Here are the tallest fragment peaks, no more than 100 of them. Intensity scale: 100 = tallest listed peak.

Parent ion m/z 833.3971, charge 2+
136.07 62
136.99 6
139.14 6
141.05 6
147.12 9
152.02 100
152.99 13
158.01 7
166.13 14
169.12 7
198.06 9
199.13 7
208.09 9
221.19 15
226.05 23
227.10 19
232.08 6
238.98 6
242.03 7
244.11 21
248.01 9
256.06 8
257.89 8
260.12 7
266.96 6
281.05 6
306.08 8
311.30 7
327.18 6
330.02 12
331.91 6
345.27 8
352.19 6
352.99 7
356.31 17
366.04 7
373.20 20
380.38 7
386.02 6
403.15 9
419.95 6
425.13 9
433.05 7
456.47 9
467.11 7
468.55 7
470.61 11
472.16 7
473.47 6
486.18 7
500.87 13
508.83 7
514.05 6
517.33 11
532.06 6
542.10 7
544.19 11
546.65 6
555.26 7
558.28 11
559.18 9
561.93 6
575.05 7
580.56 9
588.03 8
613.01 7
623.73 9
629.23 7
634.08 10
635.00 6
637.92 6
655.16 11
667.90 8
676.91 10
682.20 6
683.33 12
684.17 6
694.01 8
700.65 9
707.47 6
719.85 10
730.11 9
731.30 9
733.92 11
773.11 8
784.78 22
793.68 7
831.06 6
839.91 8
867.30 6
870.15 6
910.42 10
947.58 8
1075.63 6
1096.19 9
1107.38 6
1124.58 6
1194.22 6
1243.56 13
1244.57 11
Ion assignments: y1 +K 147.12, y2 +P 244.11, y3 +T 345.27, y6 +GGV 558.28, y7 +P 655.16, y11 1107.38, b4 472.16, y2-18 226.05, y3-18 327.18, y10-98 910.42, y13-98 1243.56, b5-17 542.10, b12-98 1124.58, a2 169.12, y13-98 iso1 1244.57
Match: VPQFSVGES[+79.9663]PGGVTPK
ID confidence: 95%
Alternative assignments: n/a
Monoisotopic mass: 1664.7811 Da | Error: -0.9 ppm | Backbone bonds with an ion: 7 of 15 | Protein match: G2 and S phase-expressed protein 1 (Gtse1, Q8R080) | Observed mass: 1664.780 Da

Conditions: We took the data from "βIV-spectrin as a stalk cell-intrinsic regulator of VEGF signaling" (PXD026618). The sample analysed here came from Mus musculus. Conditions of this sample: material: endothelial cells; extract: phosphopeptide enrichment, TiO2. The instrument in this experiment was Orbitrap Fusion Lumos. MS2 resolution: low (0.5 m/z tolerance).